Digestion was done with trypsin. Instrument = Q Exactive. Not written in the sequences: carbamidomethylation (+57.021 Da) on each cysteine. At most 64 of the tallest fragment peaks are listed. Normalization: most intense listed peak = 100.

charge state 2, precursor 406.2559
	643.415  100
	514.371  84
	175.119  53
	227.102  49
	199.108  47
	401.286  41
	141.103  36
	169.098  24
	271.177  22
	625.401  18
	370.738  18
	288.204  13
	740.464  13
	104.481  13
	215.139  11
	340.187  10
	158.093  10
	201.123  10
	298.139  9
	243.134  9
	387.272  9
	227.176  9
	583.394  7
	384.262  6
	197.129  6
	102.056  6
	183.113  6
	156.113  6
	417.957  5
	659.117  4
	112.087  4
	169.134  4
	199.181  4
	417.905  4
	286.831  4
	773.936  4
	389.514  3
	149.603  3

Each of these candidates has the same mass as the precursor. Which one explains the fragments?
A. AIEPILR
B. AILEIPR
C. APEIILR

APEIILR, choice C. In terms of matched b and y ions, the counts are 5 for A, 3 for B and 9 for C.

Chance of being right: 99%
Peak annotations: 102.06 immonium E | 112.09 immonium R-17 | 141.10 a2 | 158.09 y1-17 | 169.10 b2 | 175.12 y1 | 199.11 internal PE-28 | 199.18 internal II-28 | 215.14 internal EI-28 | 227.10 internal PE | 227.18 internal II | 243.13 internal EI | 271.18 y2-17 | 288.20 y2 | 298.14 b3 | 340.19 internal PEI | 370.74 y6(2+) | 384.26 y3-17 | 401.29 y3 | 514.37 y4 | 625.40 y5-18 | 643.42 y5 | 740.46 y6